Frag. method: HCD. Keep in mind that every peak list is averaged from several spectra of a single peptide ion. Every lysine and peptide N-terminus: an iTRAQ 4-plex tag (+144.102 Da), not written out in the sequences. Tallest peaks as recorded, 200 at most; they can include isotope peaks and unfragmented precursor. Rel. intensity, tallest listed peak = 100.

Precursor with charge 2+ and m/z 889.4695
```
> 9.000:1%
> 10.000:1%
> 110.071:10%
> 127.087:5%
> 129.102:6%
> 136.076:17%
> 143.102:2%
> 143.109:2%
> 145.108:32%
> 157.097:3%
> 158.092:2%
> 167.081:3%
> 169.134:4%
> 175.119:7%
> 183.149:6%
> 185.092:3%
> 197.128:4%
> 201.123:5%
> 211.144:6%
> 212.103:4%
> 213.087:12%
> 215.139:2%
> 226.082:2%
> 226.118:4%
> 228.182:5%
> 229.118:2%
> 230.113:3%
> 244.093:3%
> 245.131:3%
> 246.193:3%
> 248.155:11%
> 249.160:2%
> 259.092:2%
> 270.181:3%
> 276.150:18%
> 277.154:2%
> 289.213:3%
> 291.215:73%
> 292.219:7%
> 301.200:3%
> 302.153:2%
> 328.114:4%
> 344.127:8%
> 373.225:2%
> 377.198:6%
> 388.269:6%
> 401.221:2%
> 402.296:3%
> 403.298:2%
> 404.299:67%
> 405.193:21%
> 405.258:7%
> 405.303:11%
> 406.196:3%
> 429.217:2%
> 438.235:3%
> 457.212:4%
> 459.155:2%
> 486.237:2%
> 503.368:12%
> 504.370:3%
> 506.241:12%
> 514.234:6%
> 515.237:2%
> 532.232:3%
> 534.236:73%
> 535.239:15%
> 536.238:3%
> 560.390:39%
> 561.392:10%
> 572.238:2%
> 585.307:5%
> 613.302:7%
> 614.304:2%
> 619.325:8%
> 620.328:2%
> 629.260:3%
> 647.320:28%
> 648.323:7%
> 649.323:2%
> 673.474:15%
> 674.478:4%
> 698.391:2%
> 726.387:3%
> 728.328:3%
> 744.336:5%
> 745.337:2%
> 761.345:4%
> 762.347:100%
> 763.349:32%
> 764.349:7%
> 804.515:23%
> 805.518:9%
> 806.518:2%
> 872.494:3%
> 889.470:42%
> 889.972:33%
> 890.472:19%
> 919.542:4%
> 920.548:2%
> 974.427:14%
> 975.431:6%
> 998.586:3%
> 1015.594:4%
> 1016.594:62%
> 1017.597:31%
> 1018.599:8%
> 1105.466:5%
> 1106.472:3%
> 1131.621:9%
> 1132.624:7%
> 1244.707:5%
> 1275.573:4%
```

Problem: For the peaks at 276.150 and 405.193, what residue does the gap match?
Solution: The step is 129.043; glutamate (E) has residue mass 129.043 and matches it.

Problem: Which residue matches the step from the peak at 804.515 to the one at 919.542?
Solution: gap=115.027; residue=aspartate (D); residue mass=115.027

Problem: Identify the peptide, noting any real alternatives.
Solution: MEELDPDMLGVLK
Match confidence: 99%

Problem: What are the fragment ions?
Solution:
129.10  int. GV-CO
145.11  tag ion
157.10  int. GV
185.09  int. DP-CO
201.12  int. LD-CO
213.09  int. DP
229.12  int. LD
245.13  int. ML
248.16  a1
249.16  a1 13C
259.09  int. EE
270.18  int. LGV
276.15  b1
277.15  b1 13C
291.22  y1
292.22  y1 13C
302.15  int. MLG
328.11  int. DPD
344.13  int. PDM
377.20  a2
401.22  int. MLGV
404.30  y2
405.19  b2
405.30  y2 13C
406.20  b2 13C
457.21  int. PDML
459.16  int. DPDM
503.37  y3
504.37  y3 13C
506.24  a3
514.23  int. PDMLG
515.24  int. PDMLG 13C
534.24  b3
535.24  b3 13C
536.24  b3 13C2
560.39  y4
561.39  y4 13C
613.30  int. PDMLGV
614.30  int. PDMLGV 13C
619.33  a4
620.33  a4 13C
647.32  b4
648.32  b4 13C
649.32  b4 13C2
673.47  y5
674.48  y5 13C
744.34  b5-H2O
745.34  b5-H2O 13C
762.35  b5
763.35  b5 13C
764.35  b5 13C2
804.52  y6
805.52  y6 13C
806.52  y6 13C2
889.47  precursor++
889.97  precursor++ 13C
890.47  precursor++ 13C2
919.54  y7
920.55  y7 13C
974.43  b7
975.43  b7 13C
998.59  y8-H2O
1016.59  y8
1017.60  y8 13C
1018.60  y8 13C2
1105.47  b8
1106.47  b8 13C
1131.62  y9
1132.62  y9 13C
1244.71  y10
1275.57  b10

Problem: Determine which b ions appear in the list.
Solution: b1, b2, b3, b4, b5, b7, b8 and b10.

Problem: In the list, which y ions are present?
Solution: y1, y2, y3, y4, y5, y6, y7, y8, y9 and y10.

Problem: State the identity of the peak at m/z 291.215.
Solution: m/z 291.215 is assigned as y1, that is, the last residue (K), charge 1+.